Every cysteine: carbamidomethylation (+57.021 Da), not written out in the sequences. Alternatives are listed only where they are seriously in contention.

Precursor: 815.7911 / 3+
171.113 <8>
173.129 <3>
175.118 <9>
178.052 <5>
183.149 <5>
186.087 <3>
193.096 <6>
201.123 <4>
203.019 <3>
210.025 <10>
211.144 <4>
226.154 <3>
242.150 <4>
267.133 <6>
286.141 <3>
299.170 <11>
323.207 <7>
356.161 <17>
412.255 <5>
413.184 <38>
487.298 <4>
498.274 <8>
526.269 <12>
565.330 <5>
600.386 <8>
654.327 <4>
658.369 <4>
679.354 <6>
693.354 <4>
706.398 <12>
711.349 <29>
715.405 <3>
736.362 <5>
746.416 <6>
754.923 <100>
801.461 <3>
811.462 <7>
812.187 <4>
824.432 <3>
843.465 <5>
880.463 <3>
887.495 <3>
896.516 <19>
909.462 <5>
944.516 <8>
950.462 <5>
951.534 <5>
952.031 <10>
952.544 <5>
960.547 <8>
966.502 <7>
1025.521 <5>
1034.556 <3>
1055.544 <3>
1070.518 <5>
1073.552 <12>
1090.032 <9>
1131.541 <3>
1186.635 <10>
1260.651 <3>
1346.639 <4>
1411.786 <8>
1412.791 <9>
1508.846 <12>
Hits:
#1 [Gln->pyro-Glu]-QMLGLQGLLPPKIETQDIQALR 99%
Molecular formula: C109H185N29O32S; Precursor error: +2.2 ppm; Backbone bonds with an ion: 16 of 21
Peaks accounted for: 175.118 -> y1+, 487.298 -> y4+, 600.386 -> y5+, 715.405 -> y6+, 843.465 -> y7+, 944.516 -> y8+, 1073.552 -> y9+, 1186.635 -> y10+, 1411.786 -> y12+, 706.398 -> y12++, 1508.846 -> y13+, 754.923 -> y13++, 811.462 -> y14++, 896.516 -> y16++, 960.547 -> y17++, 356.161 -> b3+, 413.184 -> b4+, 526.269 -> b5+, 654.327 -> b6+, 711.349 -> b7+, 824.432 -> b8+, 1034.556 -> b10+, 1055.544 -> y9-H2O+, 746.416 -> y13-NH3++, 951.534 -> y17-H2O++, 952.031 -> y17-NH3++, 498.274 -> a5+, 171.113 -> int. LG, 183.149 -> int. LP-CO, 186.087 -> int. QG, 211.144 -> int. LP, 226.154 -> int. PK, 242.150 -> int. LQ, 299.170 -> int. GLQ, 323.207 -> int. PPK, 412.255 -> int. LGLQ, 565.330 -> int. PPKIE, 1412.791 -> y12+ M+1

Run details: The study's record names Homo sapiens and Mus musculus. The protease used was trypsin. MS/MS acquired on Q Exactive.